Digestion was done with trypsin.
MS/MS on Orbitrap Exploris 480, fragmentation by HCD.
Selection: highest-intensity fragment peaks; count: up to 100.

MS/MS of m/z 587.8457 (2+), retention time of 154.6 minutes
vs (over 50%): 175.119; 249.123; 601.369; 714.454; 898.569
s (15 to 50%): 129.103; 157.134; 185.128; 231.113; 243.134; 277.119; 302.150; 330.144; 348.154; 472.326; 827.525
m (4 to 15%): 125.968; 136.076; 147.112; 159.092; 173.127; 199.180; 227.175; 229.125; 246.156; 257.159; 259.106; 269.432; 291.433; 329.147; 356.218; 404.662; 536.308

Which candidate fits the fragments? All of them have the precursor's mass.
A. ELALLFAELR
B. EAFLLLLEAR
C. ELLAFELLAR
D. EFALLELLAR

D, EFALLELLAR.

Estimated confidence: 0.99
Assignments: 175.119 [y1 +R] | 246.156 [y2 +A] | 472.326 [y4 +LL] | 601.369 [y5 +E] | 714.454 [y6 +L] | 827.525 [y7 +L] | 898.569 [y8 +A] | 277.119 [b2 +EF] | 348.154 [b3 +A] | 259.106 [b2-H2O] | 330.144 [b3-H2O] | 249.123 [a2] | 157.134 [AL-CO internal] | 185.128 [AL internal] | 199.180 [LL-CO internal] | 227.175 [LL internal] | 243.134 [LE internal] | 356.218 [LLE internal]